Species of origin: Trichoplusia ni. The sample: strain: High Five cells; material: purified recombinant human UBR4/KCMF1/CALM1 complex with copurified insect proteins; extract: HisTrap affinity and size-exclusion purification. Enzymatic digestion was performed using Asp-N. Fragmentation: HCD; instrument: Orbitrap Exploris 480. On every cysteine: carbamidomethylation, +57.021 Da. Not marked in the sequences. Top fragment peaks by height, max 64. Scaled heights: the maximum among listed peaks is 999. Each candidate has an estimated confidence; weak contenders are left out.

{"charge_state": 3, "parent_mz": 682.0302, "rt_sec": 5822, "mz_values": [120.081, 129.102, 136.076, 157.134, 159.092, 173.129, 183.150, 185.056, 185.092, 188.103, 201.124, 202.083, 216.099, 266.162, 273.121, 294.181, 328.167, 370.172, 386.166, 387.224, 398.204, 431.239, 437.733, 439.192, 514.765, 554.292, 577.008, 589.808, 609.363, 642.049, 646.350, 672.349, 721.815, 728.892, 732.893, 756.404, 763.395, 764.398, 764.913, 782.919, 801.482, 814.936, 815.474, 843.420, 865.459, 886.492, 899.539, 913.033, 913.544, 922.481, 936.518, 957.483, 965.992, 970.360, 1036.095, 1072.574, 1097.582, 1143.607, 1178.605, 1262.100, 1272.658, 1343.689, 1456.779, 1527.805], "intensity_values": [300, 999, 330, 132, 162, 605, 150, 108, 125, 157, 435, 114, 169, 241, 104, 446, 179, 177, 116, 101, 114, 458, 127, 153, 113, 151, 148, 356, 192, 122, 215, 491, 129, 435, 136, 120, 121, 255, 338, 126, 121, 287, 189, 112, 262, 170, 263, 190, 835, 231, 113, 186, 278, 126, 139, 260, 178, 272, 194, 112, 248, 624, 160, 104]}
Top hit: LSNTTAIAEAWARLDHKF [very likely]
Elemental formula: C92H142N26O27
Precursor error: +7.3 ppm
Bonds covered: 13 of 17
Measured neutral mass: 2043.069 Da
Peptide ends: one end was not made by the enzyme
Order not shown by the fragments: A12-D15, K17-F18
Annotation: y11+ (1343.689), a2+ (173.129), y11++ (672.349), y3+ (431.239), y2+ (294.181), b2+ (201.124), y12++ (728.892), imm. F (120.081), y14++ (814.936), y17++ (965.992), y9+ (1143.607), y15++ (865.459), y8+ (1072.574), y13++ (764.398), y10+ (1272.658), int HK (266.162), y16++ (922.481), y17-NH3++ (957.483), y7+ (886.492), int NT (216.099), imm. W (159.092), y12+ (1456.779), int NT-CO (188.103), b4-H2O+ (398.204), int SN (202.083), y13+ (1527.805), int TTAI (387.224)